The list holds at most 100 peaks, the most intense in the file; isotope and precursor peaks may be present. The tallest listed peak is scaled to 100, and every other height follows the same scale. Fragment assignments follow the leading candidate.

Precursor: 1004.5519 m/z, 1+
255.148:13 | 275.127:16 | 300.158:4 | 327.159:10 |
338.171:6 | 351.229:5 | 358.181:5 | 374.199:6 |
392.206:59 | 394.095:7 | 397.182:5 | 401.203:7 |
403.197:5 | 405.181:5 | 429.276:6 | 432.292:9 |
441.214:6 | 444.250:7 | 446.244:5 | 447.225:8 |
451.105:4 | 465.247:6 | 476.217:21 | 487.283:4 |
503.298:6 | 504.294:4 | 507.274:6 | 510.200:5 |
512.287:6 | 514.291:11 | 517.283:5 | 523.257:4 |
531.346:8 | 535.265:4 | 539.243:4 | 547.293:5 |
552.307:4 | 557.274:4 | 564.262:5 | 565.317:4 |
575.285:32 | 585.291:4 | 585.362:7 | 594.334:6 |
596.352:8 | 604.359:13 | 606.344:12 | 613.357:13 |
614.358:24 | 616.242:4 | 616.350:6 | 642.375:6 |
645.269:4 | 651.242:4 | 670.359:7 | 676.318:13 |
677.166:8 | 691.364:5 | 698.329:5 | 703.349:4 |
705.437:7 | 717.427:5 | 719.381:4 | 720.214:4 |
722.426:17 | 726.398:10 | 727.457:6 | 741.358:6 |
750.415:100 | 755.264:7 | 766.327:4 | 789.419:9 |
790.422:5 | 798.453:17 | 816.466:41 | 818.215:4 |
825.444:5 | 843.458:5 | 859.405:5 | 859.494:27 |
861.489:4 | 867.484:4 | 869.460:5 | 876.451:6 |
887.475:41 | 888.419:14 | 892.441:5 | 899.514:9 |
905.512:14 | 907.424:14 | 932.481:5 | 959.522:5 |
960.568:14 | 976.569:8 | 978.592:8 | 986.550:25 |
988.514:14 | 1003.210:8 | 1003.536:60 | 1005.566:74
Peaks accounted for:
255.148 y2
300.158 internal-LAD
374.199 y3-H2O
392.206 y3
401.203 b4
465.247 internal-DLVH
487.283 internal-LVHH
514.291 b5
585.362 a6
604.359 y5
613.357 b6
719.381 y6
722.426 a7
750.415 b7
869.460 b8-H2O
887.475 b8
986.550 parent-H2O
ID: TLADLVHHV (0.99)
PTMs: none | Elemental formula: C45H73N13O13 | Monoisotopic mass: 1003.5451 Da | Precursor mass error: -0.5 ppm | Explained intensity: 30% | Backbone bonds with an ion: 6 of 8 | Protein's organism: Homo sapiens | Stretches of unproven order: T1-A3

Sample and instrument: The sample analysed here came from Homo sapiens. The sample: material: pancreatic islets; clinical group: non-diabetic donor; treatment: none (untreated); extract: HLA class I-bound peptides (W6/32 immunoprecipitation). No protease digestion was performed before the peptides were measured. Recorded on timsTOF SCP.